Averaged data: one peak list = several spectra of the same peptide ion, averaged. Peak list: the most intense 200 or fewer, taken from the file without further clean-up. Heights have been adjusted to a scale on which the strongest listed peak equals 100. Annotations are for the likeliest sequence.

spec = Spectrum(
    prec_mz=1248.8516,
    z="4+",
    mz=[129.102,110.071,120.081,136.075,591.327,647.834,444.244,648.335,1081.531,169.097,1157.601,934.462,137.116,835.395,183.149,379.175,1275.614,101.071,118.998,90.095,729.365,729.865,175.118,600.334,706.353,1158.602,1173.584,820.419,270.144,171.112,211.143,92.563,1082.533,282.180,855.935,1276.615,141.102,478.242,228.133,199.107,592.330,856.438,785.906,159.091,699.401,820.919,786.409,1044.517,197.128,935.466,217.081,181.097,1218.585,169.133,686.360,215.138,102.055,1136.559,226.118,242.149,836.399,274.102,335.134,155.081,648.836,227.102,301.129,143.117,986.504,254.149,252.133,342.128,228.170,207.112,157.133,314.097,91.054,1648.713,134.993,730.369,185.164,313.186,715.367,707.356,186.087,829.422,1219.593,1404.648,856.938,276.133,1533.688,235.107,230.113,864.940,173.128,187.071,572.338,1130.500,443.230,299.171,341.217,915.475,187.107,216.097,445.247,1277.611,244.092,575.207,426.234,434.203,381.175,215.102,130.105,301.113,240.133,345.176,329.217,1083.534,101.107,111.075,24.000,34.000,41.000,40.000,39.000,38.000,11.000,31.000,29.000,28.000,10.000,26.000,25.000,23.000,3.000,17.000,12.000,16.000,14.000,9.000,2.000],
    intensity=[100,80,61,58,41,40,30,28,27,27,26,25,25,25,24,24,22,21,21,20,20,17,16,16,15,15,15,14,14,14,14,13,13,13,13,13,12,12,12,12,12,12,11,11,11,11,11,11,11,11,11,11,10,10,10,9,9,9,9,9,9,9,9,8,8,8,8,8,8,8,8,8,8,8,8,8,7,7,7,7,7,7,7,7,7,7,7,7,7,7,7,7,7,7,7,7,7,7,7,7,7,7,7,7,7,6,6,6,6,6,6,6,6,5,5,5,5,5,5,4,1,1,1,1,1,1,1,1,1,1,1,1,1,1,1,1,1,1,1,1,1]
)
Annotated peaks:
175.118 → y1 +R
379.175 → y3 +TC
478.242 → y4 +V
591.327 → y5 +L
706.353 → y6 +D
835.395 → y7 +E
934.462 → y8 +V
1081.531 → y9 +F
1218.585 → y10 +H
1275.614 → y11 +G
1404.648 → y12 +E
1533.688 → y13 +E
1648.713 → y14 +D
228.170 → b2 +KV
329.217 → b3 +T
444.244 → b4 +D
600.334 → b6 +GV
699.401 → b7 +V
915.475 → b9 +TD
1044.517 → b10 +E
1157.601 → b11 +I
647.834 → b12++ +H
729.365 → b13++ +Y
785.906 → b14++ +L
829.422 → b15++ +S
864.940 → b16++ +A
211.143 → b2-NH3
426.234 → b4-H2O
820.419 → b15-H2O++
855.935 → b16-H2O++
101.107 → a1
572.338 → a6
186.087 → internal AN
187.071 → internal EG
217.081 → internal TD
228.133 → internal NL
274.102 → internal TDG
301.113 → internal EGN
301.129 → internal HY
313.186 → internal IAQ
335.134 → internal GNY
434.203 → internal GNYV
101.071 → imm(Q)
102.055 → imm(E)
110.071 → imm(H)
120.081 → imm(F)
136.075 → imm(Y)
111.075 → imm(H) M+1
445.247 → b4 M+1
592.330 → y5 M+1
648.335 → b12++ M+1
648.836 → b12++ M+2
707.356 → y6 M+1
729.865 → b13++ M+1
730.369 → b13++ M+2
786.409 → b14++ M+1
820.919 → b15-H2O++ M+1
836.399 → y7 M+1
856.438 → b16-H2O++ M+1
856.938 → b16-H2O++ M+2
935.466 → y8 M+1
1082.533 → y9 M+1
1083.534 → y9 M+2
1158.602 → b11 M+1
1219.593 → y10 M+1
1276.615 → y11 M+1
1277.611 → y11 M+2
Best candidate: KVTDGVVTDEIHYLSAIEEGNYVIAQANSNLDEEGHFVEDLVTCR - 0.99
Molecular formula: C216H335N57O77S | Monoisotopic mass: 4991.3771 Da | Backbone bonds with an ion: 26 of 44 | Protein's organism: Escherichia coli

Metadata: The sample originates from Escherichia coli. Fragmentation was carried out by HCD.